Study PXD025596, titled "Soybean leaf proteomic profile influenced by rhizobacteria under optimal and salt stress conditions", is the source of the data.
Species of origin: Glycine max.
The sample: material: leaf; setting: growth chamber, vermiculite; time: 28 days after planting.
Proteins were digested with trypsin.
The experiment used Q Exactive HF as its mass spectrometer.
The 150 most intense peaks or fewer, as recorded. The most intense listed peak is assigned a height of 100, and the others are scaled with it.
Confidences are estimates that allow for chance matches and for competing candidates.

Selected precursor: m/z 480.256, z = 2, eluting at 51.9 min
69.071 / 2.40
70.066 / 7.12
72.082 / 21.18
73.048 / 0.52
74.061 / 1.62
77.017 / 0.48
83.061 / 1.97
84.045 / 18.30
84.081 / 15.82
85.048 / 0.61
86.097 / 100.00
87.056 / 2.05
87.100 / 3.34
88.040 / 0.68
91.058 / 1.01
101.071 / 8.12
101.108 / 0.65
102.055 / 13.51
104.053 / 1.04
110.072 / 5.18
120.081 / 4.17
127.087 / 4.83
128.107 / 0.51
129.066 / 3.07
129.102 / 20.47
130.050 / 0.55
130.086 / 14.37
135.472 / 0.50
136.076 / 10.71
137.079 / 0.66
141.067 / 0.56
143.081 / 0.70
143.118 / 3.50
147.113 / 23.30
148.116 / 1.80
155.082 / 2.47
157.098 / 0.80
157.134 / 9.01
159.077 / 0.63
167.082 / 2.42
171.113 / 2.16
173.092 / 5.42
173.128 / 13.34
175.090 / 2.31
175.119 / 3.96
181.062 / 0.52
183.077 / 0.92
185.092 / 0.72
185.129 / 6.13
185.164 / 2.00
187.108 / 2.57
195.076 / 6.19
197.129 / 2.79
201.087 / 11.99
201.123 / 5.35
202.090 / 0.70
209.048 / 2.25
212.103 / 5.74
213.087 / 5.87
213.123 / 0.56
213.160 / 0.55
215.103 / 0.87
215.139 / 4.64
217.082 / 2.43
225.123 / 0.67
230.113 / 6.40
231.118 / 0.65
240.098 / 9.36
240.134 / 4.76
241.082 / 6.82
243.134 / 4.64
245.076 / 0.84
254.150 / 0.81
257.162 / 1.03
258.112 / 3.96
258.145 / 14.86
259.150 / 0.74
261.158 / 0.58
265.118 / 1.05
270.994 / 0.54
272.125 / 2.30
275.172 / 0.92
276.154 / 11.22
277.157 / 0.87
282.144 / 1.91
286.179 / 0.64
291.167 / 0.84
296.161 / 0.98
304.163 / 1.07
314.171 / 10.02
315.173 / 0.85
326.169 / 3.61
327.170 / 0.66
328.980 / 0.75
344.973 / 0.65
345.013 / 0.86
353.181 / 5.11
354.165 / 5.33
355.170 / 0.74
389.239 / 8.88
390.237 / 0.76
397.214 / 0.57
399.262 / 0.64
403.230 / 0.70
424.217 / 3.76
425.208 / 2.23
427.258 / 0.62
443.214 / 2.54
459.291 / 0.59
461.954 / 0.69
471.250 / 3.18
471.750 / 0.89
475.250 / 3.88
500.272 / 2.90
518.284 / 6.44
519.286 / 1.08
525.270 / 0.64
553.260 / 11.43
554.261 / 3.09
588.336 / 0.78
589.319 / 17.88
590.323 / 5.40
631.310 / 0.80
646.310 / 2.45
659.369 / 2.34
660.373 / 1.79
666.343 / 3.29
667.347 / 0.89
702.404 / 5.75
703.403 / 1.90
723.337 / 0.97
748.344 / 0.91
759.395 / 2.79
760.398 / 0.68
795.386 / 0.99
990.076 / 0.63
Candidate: QEIAEIEK (confident)
Mods: none; Elemental formula: C41H70N10O16; Monoisotopic mass: 958.4971 Da; Measured neutral mass: 958.497 Da; Stretches of unproven order: Q1-E2
Identified fragments: E-H2O immonium = 84.045, K-NH3 immonium = 84.081, E-H2O immonium isotope = 85.048, L/I immonium = 86.097, L/I immonium isotope = 87.100, a1 = 101.071, K immonium = 101.108, E immonium = 102.055, y1-H2O = 129.102, y1-NH3 = 130.086, y1 = 147.113, y1 isotope = 148.116, int(IA-CO) = 157.134, int(AE-CO) = 173.092, int(AE-H2O) = 183.077, int(IA) = 185.129, int(AE) = 201.087, int(AE) isotope = 202.090, int(EI-CO) = 215.139, int(EI-H2O) = 225.123, a2 = 230.113, a2 isotope = 231.118, b2-H2O = 240.098, b2-NH3 = 241.082, int(EI) = 243.134, b2 = 258.112, y2-H2O = 258.145, y2-H2O isotope = 259.150, y2 = 276.154, y2 isotope = 277.157, int(EIA-H2O) = 296.161, int(EIA) = 314.171, int(EIA) isotope = 315.173, b3-H2O = 353.181, b3-NH3 = 354.165, b3-NH3 isotope = 355.170, y3 = 389.239, b4-H2O = 424.217, int(IAEI) = 427.258, int(EIAE) = 443.214, prec-H2O++ = 471.250, prec-H2O++ isotope = 471.750, y4-H2O = 500.272, y4 = 518.284, y4 isotope = 519.286, b5-H2O = 553.260, b5-H2O isotope = 554.261, y5 = 589.319, y5 isotope = 590.323, b6-H2O = 666.343, b6-H2O isotope = 667.347, y6 = 702.404, y6 isotope = 703.403, b7-H2O = 795.386